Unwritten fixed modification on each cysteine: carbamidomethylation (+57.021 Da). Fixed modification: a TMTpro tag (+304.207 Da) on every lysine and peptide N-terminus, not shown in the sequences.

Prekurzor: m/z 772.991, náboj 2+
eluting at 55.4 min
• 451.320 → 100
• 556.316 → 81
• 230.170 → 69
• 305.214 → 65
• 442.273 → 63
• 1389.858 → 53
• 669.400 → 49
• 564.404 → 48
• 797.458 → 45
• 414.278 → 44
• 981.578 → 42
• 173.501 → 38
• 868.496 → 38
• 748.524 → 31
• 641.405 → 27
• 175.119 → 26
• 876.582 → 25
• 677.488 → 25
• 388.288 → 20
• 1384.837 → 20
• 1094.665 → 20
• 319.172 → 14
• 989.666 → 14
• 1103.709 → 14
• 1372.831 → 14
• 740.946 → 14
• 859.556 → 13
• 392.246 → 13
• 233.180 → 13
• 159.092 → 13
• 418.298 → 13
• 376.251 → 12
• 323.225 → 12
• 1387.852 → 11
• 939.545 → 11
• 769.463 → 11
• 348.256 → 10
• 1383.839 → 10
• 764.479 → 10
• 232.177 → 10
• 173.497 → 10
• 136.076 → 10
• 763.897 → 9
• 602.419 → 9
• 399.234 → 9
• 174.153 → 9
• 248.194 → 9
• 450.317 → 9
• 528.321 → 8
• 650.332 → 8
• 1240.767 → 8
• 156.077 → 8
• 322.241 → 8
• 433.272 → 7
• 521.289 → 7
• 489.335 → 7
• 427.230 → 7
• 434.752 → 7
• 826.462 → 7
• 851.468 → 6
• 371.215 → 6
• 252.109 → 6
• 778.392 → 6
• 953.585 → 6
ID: HNIQALLK - 99%
Elemental formula: C58[13C]14H123N15[15N]4O17
Cleavages seen: 7 of 7
Source protein: cAMP-dependent protein kinase type I-alpha regulatory subunit (Prkar1a, P09456)
Taxon: Rattus norvegicus
Observed mass: 1543.967 Da
Fragment assignments:
intact tag	305.214
b(4) 2+	399.234
a(1)	414.278
int(NIQA)	427.230
b(5) 2+	434.752
b(1)	442.273
y(1)	451.320
a(2)	528.321
b(2)	556.316
y(2)	564.404
a(3)	641.405
b(3)	669.400
y(3)	677.488
y(4)	748.524
prec-NH3 2+	764.479
a(4)	769.463
b(4)	797.458
b(5)-NH3	851.468
y(5)-NH3	859.556
b(5)	868.496
y(5)	876.582
a(6)	953.585
b(6)	981.578
y(6)	989.666
b(7)	1094.665
y(7)	1103.709

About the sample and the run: Taxonomy: Rattus norvegicus. The sample: material: whole brain. Protein digestion was performed with trypsin. Data were collected with HCD fragmentation on Orbitrap Fusion.